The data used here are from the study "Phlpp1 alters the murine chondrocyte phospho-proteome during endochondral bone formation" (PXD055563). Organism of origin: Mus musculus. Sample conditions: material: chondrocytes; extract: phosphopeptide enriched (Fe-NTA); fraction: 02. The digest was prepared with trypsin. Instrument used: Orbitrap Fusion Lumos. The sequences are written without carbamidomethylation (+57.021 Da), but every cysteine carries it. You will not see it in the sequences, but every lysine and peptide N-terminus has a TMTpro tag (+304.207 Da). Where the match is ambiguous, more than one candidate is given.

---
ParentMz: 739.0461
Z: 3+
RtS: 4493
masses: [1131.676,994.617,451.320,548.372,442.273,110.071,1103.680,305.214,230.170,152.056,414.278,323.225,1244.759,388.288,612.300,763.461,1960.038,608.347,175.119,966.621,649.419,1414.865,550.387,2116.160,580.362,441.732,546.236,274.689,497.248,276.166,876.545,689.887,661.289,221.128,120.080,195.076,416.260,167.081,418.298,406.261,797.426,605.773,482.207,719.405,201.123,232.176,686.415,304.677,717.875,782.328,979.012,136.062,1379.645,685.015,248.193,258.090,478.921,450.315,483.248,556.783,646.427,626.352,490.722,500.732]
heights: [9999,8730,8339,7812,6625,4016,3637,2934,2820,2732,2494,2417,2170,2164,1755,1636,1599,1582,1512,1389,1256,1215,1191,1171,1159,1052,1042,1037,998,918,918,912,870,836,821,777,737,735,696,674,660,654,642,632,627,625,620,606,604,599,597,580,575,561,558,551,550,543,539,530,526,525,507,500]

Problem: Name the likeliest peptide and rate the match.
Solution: {"HPS(ph)PCQFTINTPK": "high"}

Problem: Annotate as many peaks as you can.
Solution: H immonium 110.071 | F immonium 120.080 | y(2)++ 274.689 | b(3)-H3PO4++ 304.677 | tag ion 305.214 | a(1) 414.278 | b(1) 442.273 | y(1) 451.320 | b(5)++ 482.207 | b(6)-H3PO4++ 497.248 | b(6)++ 546.236 | y(2) 548.372 | b(3)-H3PO4 608.347 | y(3) 649.419 | b(8)-H2O++ 661.289 | y(4) 763.461 | y(5) 876.545

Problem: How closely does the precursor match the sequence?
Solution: The expected m/z is 739.0457, making the error +0.5 ppm.

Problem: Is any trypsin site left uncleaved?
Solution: Zero missed sites.

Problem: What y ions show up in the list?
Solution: y1, y2, y3, y4 and y5.

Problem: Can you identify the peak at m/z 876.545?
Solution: At m/z 876.545: y(5), corresponding to the last 5 residues (INTPK), charge 1+.